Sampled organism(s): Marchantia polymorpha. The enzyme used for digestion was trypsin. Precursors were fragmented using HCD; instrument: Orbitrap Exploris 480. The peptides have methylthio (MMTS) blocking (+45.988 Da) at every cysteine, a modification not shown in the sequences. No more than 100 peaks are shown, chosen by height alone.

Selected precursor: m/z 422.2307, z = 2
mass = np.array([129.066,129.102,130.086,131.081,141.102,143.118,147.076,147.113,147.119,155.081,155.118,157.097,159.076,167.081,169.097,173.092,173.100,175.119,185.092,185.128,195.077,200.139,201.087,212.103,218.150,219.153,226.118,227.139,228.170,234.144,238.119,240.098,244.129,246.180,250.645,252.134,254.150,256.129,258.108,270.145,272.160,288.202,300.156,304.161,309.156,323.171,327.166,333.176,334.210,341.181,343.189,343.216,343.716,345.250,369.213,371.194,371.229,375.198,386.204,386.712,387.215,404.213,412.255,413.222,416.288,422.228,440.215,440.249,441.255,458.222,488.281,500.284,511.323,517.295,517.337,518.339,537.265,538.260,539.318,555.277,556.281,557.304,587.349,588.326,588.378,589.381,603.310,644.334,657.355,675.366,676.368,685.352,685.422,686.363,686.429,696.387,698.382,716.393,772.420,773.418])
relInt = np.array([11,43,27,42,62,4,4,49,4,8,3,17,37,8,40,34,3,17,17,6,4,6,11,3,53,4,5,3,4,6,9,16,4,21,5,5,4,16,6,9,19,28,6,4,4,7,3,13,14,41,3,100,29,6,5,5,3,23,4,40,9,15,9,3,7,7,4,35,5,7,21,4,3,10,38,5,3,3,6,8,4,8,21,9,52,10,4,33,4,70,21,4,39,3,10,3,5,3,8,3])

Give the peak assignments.
147.113 (y1 +K), 218.150 (y2 +A), 333.176 (y3 +D), 404.213 (y4 +A), 517.295 (y5 +L), 675.366 (y7 +SA), 772.420 (y8 +P), 386.712 (y8 2+), 169.097 (b2 +AP), 256.129 (b3 +S), 327.166 (b4 +A), 440.249 (b5 +L), 129.102 (y1-H2O), 130.086 (y1-NH3), 200.139 (y2-H2O), 386.204 (y4-H2O), 657.355 (y7-H2O), 238.119 (b3-H2O), 309.156 (b4-H2O), 141.102 (a2), 412.255 (a5), 413.222 (prec-H2O 2+), 422.228 (prec 2+), 254.150 (SAL-H2O internal), 258.108 (ADA internal), 272.160 (SAL internal), 300.156 (LAD internal), 369.213 (PSAL internal), 371.194 (ALAD internal), 555.277 (PSALAD internal), 219.153 (y2 isotope), 387.215 (y8 2+ isotope), 441.255 (b5 isotope), 556.281 (PSALAD internal isotope), 676.368 (y7 isotope), 773.418 (y8 isotope)

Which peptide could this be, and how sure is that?
APSALADAK
How sure: 99%
Other possibilities: n/a

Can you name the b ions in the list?
b2, b3, b4 and b5.